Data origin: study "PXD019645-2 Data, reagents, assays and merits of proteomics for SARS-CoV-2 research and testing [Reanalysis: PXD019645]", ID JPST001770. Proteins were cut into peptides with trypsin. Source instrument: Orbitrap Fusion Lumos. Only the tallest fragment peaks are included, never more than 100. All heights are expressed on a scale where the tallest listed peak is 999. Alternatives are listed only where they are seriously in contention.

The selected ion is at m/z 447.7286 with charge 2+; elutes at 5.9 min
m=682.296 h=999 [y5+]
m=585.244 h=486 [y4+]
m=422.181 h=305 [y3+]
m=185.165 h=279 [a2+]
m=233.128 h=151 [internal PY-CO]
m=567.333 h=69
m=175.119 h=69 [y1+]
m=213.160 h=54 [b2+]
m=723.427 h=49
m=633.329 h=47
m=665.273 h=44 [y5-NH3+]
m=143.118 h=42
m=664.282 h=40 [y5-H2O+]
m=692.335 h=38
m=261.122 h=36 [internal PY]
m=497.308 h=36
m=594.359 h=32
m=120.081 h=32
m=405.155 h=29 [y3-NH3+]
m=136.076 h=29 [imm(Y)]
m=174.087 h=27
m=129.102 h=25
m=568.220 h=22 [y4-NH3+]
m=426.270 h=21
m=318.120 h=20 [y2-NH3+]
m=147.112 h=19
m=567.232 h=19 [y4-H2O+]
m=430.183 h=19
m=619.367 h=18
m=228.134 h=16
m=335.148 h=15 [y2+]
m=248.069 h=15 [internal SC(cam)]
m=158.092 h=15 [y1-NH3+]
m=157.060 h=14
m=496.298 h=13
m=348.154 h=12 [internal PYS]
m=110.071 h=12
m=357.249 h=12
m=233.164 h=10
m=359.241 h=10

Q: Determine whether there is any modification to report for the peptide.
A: Yes, the peptide is modified: carbamidomethylation on C6.

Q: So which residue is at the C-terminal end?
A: R = arginine.

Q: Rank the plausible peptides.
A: LVPYSC(cam)R
Match confidence: 0.99

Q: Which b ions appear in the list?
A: b2.